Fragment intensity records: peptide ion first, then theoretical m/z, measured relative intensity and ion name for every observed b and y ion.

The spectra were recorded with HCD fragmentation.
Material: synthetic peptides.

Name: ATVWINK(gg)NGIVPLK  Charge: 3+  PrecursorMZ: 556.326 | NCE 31
147.11 27.0 (y1)
173.09 24.0 (b2)
260.20 7.0 (y2)
357.25 100.0 (y3)
456.32 26.0 (y4)
458.24 11.0 (b4)
491.81 6.0 (y8^2)
548.83 18.0 (y9^2)
569.40 4.0 (y5)
571.32 3.0 (b5)
605.37 24.0 (y10^2)
626.42 17.0 (y6)
685.37 3.0 (b6)
698.41 34.0 (y11^2)
740.47 20.0 (y7)
747.94 11.0 (y12^2)
927.50 3.0 (b7)
982.60 7.0 (y8)
1096.65 20.0 (y9)
1209.73 9.0 (y10)
1211.65 3.0 (b10)

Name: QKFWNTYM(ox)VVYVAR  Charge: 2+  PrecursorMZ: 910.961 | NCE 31
175.12 23.0 (y1)
246.16 36.0 (y2)
257.16 31.0 (b2)
345.22 23.0 (y3)
404.23 100.0 (b3)
508.29 67.0 (y4)
590.31 8.0 (b4)
607.36 33.0 (y5)
706.42 35.0 (y6)
788.39 7.0 (b12^2)
846.93 8.0 (y13^2)
853.46 26.0 (y7)
1016.52 49.0 (y8)
1117.57 54.0 (y9)
1231.61 66.0 (y10)
1417.69 54.0 (y11)
1564.76 38.0 (y12)

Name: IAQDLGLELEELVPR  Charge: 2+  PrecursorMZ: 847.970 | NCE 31
175.12 9.0 (y1)
185.13 8.0 (b2)
272.17 41.0 (y2)
313.19 7.0 (b3)
371.24 17.0 (y3)
428.21 20.0 (b4)
484.32 7.0 (y4)
541.30 4.0 (b5)
598.32 4.0 (b6)
613.37 13.0 (y5)
711.40 2.0 (b7)
742.41 18.0 (y6)
840.45 4.0 (b8)
855.49 32.0 (y7)
984.54 42.0 (y8)
1097.62 22.0 (y9)
1154.64 100.0 (y10)
1211.62 2.0 (b11)
1267.73 22.0 (y11)
1382.75 29.0 (y12)
1510.81 4.0 (y13)
1581.85 5.0 (y14)

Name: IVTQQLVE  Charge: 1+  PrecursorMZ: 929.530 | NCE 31
148.06 7.0 (y1)
213.16 43.0 (b2)
314.21 15.0 (b3)
442.27 24.0 (b4)
488.27 10.0 (y4)
570.32 100.0 (b5)
616.33 3.0 (y5)
683.41 42.0 (b6)
782.48 6.0 (b7)

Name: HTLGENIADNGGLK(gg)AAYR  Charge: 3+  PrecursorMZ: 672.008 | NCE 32
175.12 16.0 (y1)
239.11 28.0 (b2)
269.63 1.0 (b5^2)
326.66 6.0 (b6^2)
338.18 15.0 (y2)
352.20 5.0 (b3)
361.70 9.0 (y5^2)
383.20 7.0 (b7^2)
409.22 29.0 (y3)
418.24 8.0 (y6^2)
446.75 7.0 (y7^2)
475.26 11.0 (y8^2)
480.26 65.0 (y4)
532.29 6.0 (y9^2)
538.26 19.0 (b5)
561.76 8.0 (b11^2)
589.80 4.0 (y10^2)
625.32 5.0 (y11^2)
652.30 100.0 (b6)
681.86 2.0 (y12^2)
722.39 49.0 (y5)
765.39 31.0 (b7)
831.91 2.0 (y15^2)
835.48 17.0 (y6)
836.43 14.0 (b8)
888.46 2.0 (y16^2)
892.50 25.0 (y7)
949.52 34.0 (y8)
951.45 15.0 (b9)
1063.56 27.0 (y9)
1065.50 4.0 (b10)
1122.52 3.0 (b11)
1178.59 38.0 (y10)
1249.63 26.0 (y11)
1292.62 5.0 (b13)
1362.71 3.0 (y12)

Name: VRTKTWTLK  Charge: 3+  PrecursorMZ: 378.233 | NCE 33
147.11 100.0 (y1)
243.16 4.0 (b4^2)
256.18 36.0 (b2)
260.20 60.0 (y2)
293.69 31.0 (b5^2)
357.22 16.0 (b3)
361.24 69.0 (y3)
386.73 11.0 (b6^2)
437.25 4.0 (b7^2)
485.32 99.0 (b4)
493.79 6.0 (b8^2)
547.32 42.0 (y4)
586.37 16.0 (b5)
648.37 15.0 (y5)
772.45 8.0 (b6)
873.49 5.0 (b7)

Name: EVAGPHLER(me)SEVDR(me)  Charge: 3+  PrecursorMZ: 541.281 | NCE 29
189.13 10.0 (y1)
229.12 8.0 (b2)
395.21 2.0 (y6^2)
459.74 5.0 (y7^2)
516.28 11.0 (y8^2)
532.27 2.0 (y4)
584.81 8.0 (y9^2)
633.33 27.0 (y10^2)
661.84 31.0 (y11^2)
697.36 100.0 (y12^2)
746.90 2.0 (y13^2)